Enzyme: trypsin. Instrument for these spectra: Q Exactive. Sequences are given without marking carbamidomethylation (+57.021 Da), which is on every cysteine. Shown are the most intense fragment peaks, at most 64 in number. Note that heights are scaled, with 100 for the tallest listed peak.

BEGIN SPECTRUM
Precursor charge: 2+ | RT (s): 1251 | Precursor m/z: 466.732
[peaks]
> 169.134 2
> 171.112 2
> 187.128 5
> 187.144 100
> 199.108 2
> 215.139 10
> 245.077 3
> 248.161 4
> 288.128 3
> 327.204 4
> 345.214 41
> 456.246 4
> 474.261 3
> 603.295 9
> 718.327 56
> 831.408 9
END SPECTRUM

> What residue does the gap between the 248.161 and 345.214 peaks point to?
gap=97.053; residue=proline (P); residue mass=97.053

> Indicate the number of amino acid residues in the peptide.
8 residues in total.

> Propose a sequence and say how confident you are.
TLDEEPTK
Conf.: 0.99
Other candidates: -

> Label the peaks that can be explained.
* 171.112 = int(PT-CO)
* 187.144 = a2
* 199.108 = int(PT)
* 215.139 = b2
* 245.077 = int(DE)
* 248.161 = y2
* 327.204 = y3-H2O
* 345.214 = y3
* 456.246 = y4-H2O
* 474.261 = y4
* 603.295 = y5
* 718.327 = y6
* 831.408 = y7

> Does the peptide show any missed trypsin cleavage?
Zero.

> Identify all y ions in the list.
y2, y3, y4, y5, y6 and y7.